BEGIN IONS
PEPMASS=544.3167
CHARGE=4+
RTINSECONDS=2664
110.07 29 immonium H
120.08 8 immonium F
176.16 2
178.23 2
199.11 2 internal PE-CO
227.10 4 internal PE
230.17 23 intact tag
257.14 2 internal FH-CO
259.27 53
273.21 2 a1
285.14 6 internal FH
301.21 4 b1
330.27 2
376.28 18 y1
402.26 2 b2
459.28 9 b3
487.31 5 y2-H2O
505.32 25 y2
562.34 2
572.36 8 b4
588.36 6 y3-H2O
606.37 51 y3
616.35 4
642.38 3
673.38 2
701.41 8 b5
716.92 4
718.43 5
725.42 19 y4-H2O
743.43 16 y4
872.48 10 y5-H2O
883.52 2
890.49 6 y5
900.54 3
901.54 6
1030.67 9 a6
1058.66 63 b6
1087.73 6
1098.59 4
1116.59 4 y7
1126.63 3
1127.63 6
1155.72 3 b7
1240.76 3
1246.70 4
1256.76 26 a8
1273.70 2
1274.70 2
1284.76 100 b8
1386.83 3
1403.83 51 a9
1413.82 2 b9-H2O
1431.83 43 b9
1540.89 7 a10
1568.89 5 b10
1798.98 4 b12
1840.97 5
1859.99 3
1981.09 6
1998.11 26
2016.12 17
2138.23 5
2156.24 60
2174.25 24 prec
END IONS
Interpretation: (+229.16)-ATGLEK(+229.16)PEFHTEK(+229.16)
Estimated probability: 99%
Monoisotopic mass: 2173.2352 Da
Precursor mass error: +1.2 ppm
Backbone bonds with an ion: 12 of 12
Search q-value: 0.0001
From protein: Uncharacterized zinc protease YmxG (ymxG, Q04805)
Precursor neutral mass: 2173.238 Da
Stretches of unproven order: none

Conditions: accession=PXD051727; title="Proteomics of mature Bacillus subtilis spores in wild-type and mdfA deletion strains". The sample material stems from Bacillus subtilis PY79. Experimental condition: strain: PY79; material: mature spores; extract: high pH reversed-phase peptide fraction; fraction: 4. Proteins were proteolysed with trypsin. Recorded on Orbitrap Fusion.